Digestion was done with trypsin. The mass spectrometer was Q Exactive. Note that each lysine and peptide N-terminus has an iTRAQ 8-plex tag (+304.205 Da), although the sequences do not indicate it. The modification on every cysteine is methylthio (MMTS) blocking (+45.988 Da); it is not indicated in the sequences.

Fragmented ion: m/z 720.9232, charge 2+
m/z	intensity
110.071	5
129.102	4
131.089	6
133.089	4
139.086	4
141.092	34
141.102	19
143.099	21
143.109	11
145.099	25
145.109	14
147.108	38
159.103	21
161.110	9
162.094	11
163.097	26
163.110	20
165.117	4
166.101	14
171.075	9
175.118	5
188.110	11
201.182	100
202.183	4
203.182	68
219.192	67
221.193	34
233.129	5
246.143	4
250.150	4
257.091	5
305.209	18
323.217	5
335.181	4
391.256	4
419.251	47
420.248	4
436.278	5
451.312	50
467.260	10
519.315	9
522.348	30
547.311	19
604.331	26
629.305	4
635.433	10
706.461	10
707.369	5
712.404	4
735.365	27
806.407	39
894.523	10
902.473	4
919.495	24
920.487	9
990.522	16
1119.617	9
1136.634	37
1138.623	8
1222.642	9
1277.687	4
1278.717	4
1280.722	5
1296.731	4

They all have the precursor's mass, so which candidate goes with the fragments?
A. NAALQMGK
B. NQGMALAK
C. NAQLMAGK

Choose B, NQGMALAK.

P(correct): 0.99
Matched peaks: [(451.312, "y1"), (419.251, "b1"), (806.407, "b5"), (522.348, "y2"), (735.365, "b4"), (604.331, "b3"), (919.495, "b6"), (547.311, "b2"), (305.209, "tag ion"), (990.522, "b7"), (894.523, "y6"), (635.433, "y3"), (706.461, "y4"), (519.315, "a2"), (707.369, "a4"), (391.256, "a1"), (902.473, "b6-NH3"), (712.404, "parent-NH3++")]